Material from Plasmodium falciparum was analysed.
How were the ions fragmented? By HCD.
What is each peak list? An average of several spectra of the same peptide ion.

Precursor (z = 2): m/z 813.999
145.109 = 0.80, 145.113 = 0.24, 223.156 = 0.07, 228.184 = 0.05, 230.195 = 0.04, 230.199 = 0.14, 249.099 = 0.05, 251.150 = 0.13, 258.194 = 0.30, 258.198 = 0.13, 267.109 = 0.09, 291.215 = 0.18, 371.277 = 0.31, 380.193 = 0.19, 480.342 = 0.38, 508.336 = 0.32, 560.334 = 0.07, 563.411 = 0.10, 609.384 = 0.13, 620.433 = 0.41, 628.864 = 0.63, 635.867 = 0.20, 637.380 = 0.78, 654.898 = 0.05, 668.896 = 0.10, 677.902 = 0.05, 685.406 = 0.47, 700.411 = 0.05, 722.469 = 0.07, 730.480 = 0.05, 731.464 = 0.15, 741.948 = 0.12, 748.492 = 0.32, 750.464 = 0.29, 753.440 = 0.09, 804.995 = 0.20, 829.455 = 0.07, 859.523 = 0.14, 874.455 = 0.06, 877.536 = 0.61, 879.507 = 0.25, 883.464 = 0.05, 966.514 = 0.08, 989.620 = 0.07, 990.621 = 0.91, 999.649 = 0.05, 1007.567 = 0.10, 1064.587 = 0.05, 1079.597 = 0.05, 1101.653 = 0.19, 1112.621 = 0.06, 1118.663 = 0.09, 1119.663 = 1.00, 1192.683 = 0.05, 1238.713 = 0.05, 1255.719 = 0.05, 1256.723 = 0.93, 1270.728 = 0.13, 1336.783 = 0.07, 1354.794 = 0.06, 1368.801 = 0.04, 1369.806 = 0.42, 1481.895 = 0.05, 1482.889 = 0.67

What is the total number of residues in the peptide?
Residue count: 10.

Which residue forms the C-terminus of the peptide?
Lysine [K].

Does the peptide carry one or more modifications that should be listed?
Yes, report an iTRAQ 4-plex tag on the N-terminus, an iTRAQ 4-plex tag on K9 and an iTRAQ 4-plex tag on K10.

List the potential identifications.
(+144.10)-ILHEIEQGK(+144.10)K(+144.10) - secure, 99%

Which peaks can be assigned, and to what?
1119.663 y7, 1256.723 y8, 990.621 y6, 145.109 cleaved tag, 637.380 b4, 628.864 y8 2+, 877.536 y5, 685.406 y9 2+, 1369.806 y9, 620.433 y3, 480.342 a3, 748.492 y4, 508.336 b3, 371.277 b2, 258.194 b1, 750.464 b5, 879.507 b6, 804.995 precursor-H2O 2+, 380.193 internal-LHE, 1101.653 y7-H2O, 291.215 y1, 731.464 y4-NH3, 859.523 y5-H2O, 230.199 a1, 251.150 internal-LH, 609.384 a4, 668.896 b9 2+, 563.411 y2, 1007.567 b7, 267.109 internal-HE, 223.156 internal-LH-CO, 560.334 y7 2+, 1336.783 b9, 722.469 a5, 249.099 internal-HE-H2O, 730.480 y4-H2O, 1064.587 b8, 1238.713 y8-H2O

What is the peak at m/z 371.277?
m/z 371.277 is identified as b2, representing the first 2 residues (IL), charge 1+.

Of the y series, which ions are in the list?
y1, y2, y3, y4, y5, y6, y7, y8 and y9.

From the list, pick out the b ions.
b1, b2, b3, b4, b5, b6, b7, b8 and b9.